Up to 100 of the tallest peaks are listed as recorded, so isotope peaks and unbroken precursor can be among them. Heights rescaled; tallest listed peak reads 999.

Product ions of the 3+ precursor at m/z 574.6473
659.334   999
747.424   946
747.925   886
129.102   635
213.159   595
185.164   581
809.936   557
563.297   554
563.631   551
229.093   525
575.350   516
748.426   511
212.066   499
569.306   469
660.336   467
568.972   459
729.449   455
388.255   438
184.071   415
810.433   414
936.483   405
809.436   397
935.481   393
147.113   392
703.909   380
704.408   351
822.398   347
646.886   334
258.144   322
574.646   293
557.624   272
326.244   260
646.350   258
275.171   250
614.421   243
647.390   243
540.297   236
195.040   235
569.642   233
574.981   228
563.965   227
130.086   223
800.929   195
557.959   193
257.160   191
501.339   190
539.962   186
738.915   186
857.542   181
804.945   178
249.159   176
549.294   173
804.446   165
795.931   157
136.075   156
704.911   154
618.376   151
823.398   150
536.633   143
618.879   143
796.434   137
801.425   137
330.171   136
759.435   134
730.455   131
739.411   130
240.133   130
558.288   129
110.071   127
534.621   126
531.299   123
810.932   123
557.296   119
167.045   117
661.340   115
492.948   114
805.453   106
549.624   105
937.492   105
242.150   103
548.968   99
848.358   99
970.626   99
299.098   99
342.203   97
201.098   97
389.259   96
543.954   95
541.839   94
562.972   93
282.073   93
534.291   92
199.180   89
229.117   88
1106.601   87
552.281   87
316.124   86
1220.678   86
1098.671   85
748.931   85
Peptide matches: {"NNSNGHQLKDLILQK": "99%"}
Modified residues: none | Chemical formula: C73H124N24O24 | Calculated monoisotopic mass: 1720.9220 Da | Error: -1.1 ppm | Bond coverage: 13 of 14 | Protein match: E3 ubiquitin-protein ligase UBR4 (UBR4, Q5T4S7)
Interpreted peaks: 110.071 immonium H, 129.102 y1-H2O, 130.086 y1-NH3, 147.113 y1, 201.098 a2, 212.066 b2-NH3, 229.093 b2, 229.117 int(DL), 242.150 int(QL), 257.160 y2-H2O, 258.144 y2-NH3, 275.171 y2, 299.098 b3-NH3, 316.124 b3, 342.203 int(DLI), 388.255 y3, 389.259 y3 M+1, 501.339 y4, 536.633 y14³⁺, 568.972 precursor-NH3³⁺, 569.306 precursor-NH3³⁺ M+1, 569.642 precursor-NH3³⁺ M+2, 574.646 precursor³⁺, 574.981 precursor³⁺ M+1, 614.421 y5, 618.376 y10²⁺, 618.879 y10²⁺ M+1, 646.886 y11²⁺, 647.390 y11²⁺ M+1, 659.334 b12-NH3²⁺, 703.909 y12²⁺, 704.408 y12²⁺ M+1, 704.911 y12²⁺ M+2, 729.449 y6, 730.455 y6 M+1, 738.915 y13-NH3²⁺, 739.411 y13-NH3²⁺ M+1, 747.424 y13²⁺, 747.925 y13²⁺ M+1, 748.426 y13²⁺ M+2, 748.931 y13²⁺ M+3, 795.931 y14-NH3²⁺, 796.434 y14-NH3²⁺ M+1, 804.446 y14²⁺, 804.945 y14²⁺ M+1, 805.453 y14²⁺ M+2, 848.358 b8-NH3, 857.542 y7, 970.626 y8

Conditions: The sample originates from Homo sapiens. Protease used: trypsin. MS/MS fragmentation: HCD.